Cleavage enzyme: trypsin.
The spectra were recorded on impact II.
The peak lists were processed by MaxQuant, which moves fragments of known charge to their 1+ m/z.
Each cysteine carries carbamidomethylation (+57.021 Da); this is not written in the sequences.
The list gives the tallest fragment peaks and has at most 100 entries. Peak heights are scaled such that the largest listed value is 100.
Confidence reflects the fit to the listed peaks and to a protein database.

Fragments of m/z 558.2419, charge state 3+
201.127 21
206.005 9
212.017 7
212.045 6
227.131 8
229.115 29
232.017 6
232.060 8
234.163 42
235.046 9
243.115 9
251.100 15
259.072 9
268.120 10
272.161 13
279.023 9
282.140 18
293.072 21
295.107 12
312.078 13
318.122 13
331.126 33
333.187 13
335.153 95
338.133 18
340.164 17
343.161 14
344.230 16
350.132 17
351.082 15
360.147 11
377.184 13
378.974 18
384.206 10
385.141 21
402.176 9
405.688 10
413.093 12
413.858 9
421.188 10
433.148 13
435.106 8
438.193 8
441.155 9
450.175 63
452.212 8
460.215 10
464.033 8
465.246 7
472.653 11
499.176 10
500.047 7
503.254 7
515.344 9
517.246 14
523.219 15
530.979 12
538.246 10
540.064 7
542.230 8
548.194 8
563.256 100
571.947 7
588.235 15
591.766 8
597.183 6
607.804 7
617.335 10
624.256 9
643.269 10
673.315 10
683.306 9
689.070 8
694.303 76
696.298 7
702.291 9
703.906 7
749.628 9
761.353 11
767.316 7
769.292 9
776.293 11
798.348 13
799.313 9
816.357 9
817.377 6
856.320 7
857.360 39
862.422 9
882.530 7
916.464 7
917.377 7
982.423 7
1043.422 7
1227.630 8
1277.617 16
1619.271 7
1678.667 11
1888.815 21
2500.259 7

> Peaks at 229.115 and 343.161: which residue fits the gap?
Between the peaks lies a gap of 114.046, matching asparagine (N), for which the residue mass is 114.043.

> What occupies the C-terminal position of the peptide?
Residue: arginine (R).

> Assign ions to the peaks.
335.153 is y2, 450.175 is y3, 563.256 is y4, 694.303 is y5, 857.360 is y6, 229.115 is b2, 343.161 is b3, 816.357 is b7, 318.122 is y2-NH3, 433.148 is y3-NH3, 798.348 is b7-H2O, 799.313 is b7-NH3, 331.126 is int(NSE), 421.188 is int(AWY), 523.219 is int(YMID)

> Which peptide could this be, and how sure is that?
DLNSEAWYMIDCR 99%

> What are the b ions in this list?
b2, b3 and b7.